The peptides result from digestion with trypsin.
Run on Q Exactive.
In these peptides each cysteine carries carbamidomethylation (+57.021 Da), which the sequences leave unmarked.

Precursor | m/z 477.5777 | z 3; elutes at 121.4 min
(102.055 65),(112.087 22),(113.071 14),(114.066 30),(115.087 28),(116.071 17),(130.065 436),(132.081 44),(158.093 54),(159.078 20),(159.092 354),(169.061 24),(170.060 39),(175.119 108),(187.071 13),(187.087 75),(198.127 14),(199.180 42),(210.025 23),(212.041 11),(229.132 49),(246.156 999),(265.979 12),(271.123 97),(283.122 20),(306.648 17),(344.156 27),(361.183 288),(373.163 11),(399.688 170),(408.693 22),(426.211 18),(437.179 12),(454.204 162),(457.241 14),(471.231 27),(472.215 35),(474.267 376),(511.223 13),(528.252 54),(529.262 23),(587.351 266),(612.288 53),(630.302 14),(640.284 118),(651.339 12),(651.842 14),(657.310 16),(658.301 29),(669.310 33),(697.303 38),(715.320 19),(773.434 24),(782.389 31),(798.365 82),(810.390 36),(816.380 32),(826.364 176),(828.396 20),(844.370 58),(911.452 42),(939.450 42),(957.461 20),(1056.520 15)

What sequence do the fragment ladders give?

The precursor's neutral mass is 1429.711 Da, given m/z 477.5777 and charge 3+.

In the y series, reading runs from the C-terminus and begins at water plus a proton (19.018):
y1 175.119: +156.101 = R
y2 246.156: +71.037 = A
y3 361.183: +115.027 = D
y4 474.267: +113.084 = L/I
y5 587.351: +113.084 = L/I
y6 773.434: +186.083 = W
Step from the final y ion to the whole peptide (MH+): 657.28 = a gap that this step does not resolve

b ladder, read from the N-terminal end, beginning with a proton (1.007):
b 187.071: +186.064 = a mass that would fit W, or A + D, or E + G
b 472.215: +285.144 = a mass that would fit E + R, or V + W
b 844.370: +372.155 = a gap consistent with W + W
b 957.461: +113.091 = L/I

Given the precursor mass, the b ion at 472.215 and the y ion at 773.434 break bonds that are 186.08 apart: W

So far the sequence reads [186.064][285.144]WWLLDAR, with masses in place of the unread parts. L = Leu or Ile.

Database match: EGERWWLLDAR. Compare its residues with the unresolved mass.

186.064 = EG (calculated 186.064)
285.144 = ER (calculated 285.144)
Whole peptide: calculated 1429.710 Da, measured 1429.711.

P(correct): 99%
Matched peaks: 102.055 a(1), 112.087 imm(R-17), 158.093 y(1)-17, 159.078 a(2), 159.092 imm(W), 169.061 b(2)-18, 175.119 y(1), 187.071 b(2), 229.132 y(2)-17, 246.156 y(2), 344.156 y(3)-17, 361.183 y(3), 373.163 internal-WW, 454.204 b(4)-18, 457.241 y(4)-17, 472.215 b(4), 474.267 y(4), 587.351 y(5), 640.284 b(5)-18, 651.339 y(10)^2+, 651.842 y(10)^2+ isotope, 773.434 y(6), 816.380 a(6), 826.364 b(6)-18, 844.370 b(6), 939.450 b(7)-18, 957.461 b(7)